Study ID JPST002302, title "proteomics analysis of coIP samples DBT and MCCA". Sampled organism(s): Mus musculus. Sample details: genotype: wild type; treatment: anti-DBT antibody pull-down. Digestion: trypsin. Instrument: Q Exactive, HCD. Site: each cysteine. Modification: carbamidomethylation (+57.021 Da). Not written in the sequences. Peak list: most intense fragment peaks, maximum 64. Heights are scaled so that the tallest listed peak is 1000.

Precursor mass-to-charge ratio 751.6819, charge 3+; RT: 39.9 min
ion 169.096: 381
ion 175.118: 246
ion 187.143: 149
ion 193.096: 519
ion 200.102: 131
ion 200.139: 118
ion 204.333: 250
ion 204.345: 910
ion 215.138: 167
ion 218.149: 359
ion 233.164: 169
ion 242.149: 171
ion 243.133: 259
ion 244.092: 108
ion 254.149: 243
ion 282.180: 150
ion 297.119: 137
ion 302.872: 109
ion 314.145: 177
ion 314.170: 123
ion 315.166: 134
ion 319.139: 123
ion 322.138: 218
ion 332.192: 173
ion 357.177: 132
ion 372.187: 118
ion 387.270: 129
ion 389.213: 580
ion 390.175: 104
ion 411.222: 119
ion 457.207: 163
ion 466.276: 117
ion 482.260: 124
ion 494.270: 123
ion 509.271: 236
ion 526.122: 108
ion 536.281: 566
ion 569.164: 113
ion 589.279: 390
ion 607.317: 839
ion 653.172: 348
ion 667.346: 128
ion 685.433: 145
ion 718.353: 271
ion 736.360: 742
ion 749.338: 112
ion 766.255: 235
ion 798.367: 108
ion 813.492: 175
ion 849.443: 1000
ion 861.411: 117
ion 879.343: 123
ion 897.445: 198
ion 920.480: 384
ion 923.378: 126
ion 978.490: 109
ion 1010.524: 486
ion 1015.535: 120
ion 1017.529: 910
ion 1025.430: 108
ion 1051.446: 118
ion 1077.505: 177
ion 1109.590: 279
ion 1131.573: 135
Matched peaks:
ion	m/z
y2	218.149
y3	332.192
y4	389.213
y5	536.281
y6	607.317
y7	736.360
y8	849.443
y9	920.480
y10	1017.529
y10++	509.271
y11	1131.573
y2-H2O	200.139
y3-NH3	315.166
y4-NH3	372.187
y7-H2O	718.353
b3-H2O	254.149
int. PA	169.096
int. TL-CO	187.143
int. QA	200.102
int. TL	215.138
int. QI	242.149
int. LE	243.133
int. PAL	282.180
int. QAN	314.145
int. ALE	314.170
int. FGN	319.139
int. AFGN	390.175
int. PALE	411.222
int. PALEA	482.260
Potential peptides:
  GTLEDQIIQANPALEAFGNAK, carrying an iron(III) ion in place of three protons (+52.911 Da) at an undetermined site	90%